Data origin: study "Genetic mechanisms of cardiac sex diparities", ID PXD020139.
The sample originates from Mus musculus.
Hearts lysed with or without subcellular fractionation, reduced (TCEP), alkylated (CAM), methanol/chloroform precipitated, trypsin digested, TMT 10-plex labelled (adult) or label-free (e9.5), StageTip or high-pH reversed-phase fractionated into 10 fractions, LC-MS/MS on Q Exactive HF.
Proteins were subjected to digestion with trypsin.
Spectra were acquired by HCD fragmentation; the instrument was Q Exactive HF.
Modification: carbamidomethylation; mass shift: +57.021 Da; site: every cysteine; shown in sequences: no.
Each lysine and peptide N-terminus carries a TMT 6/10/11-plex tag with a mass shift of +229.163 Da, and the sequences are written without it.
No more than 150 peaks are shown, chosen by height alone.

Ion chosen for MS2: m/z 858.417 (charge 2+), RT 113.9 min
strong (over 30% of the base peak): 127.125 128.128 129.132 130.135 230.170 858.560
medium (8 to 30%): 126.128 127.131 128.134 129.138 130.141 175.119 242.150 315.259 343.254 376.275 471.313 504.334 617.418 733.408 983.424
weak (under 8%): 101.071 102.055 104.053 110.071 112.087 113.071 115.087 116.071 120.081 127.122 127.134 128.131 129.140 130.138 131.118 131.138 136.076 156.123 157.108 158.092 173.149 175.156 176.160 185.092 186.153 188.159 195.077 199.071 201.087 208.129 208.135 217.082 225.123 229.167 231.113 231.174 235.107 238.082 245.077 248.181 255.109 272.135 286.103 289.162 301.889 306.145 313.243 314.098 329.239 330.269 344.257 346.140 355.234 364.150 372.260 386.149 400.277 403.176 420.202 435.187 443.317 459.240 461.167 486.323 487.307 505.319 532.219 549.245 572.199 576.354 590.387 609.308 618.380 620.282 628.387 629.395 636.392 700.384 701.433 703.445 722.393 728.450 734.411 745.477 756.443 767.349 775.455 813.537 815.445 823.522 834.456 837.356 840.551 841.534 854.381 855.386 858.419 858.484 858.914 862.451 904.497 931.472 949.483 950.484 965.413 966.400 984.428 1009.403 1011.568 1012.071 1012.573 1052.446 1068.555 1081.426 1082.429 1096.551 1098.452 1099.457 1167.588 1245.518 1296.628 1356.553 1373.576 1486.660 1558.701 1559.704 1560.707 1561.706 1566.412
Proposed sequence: IQFN(deam)ESFAEMNR [99%]
Modified residues: deamidation on N4 | Explained intensity: 64% | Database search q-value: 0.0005 | Source protein: Cytochrome c oxidase subunit 4 isoform 1, mitochondrial (Cox4i1, P19783) | Location: 84-95 | Neutral mass: 1714.819 Da
Marked peaks:
  230.170 whole tag
  129.132 reporter ion
  130.135 reporter ion
  127.125 reporter ion
  128.128 reporter ion
  129.138 reporter ion
  126.128 reporter ion
  128.134 reporter ion
  130.141 reporter ion
  127.131 reporter ion
  983.424 y8
  343.254 b1
  471.313 b2
  315.259 a1
  175.119 y1
  733.408 b4
  420.202 y3
  120.081 imm. F
  854.381 y7
  984.428 y8 isotope
  1098.452 y9
  272.135 y2-NH3
  618.380 b3
  949.483 b6
  965.413 y8-H2O
  862.451 b5
  158.092 y1-NH3
  858.419 p++
  931.472 b6-H2O
  767.349 y6
  1245.518 y10
  102.055 imm. E
  403.176 y3-NH3
  590.387 a3
  101.071 imm. Q
  112.087 imm. R-NH3
  443.317 a2
  966.400 y8-NH3
  1373.576 y11
  1081.426 y9-NH3
  1096.551 b7
  104.053 imm. M
  1296.628 b9
  734.411 b4 isotope
  620.282 y5
  1099.457 y9 isotope
  231.174 whole tag isotope
  289.162 y2
  1167.588 b8
  858.914 p++ isotope
  435.187 internal ESFA
  306.145 internal SFA
  127.134 reporter ion
  1068.555 a7
  128.131 reporter ion
  1356.553 y11-NH3
  127.122 reporter ion
  837.356 y7-NH3
  855.386 y7 isotope
  1082.429 y9-NH3 isotope
  130.138 reporter ion
  950.484 b6 isotope
  157.108 y1-H2O
  346.140 internal ESF-H2O
  532.219 y4-NH3
  549.245 y4
  364.150 internal ESF
  129.140 reporter ion
  344.257 b1 isotope
  834.456 a5
  131.138 reporter ion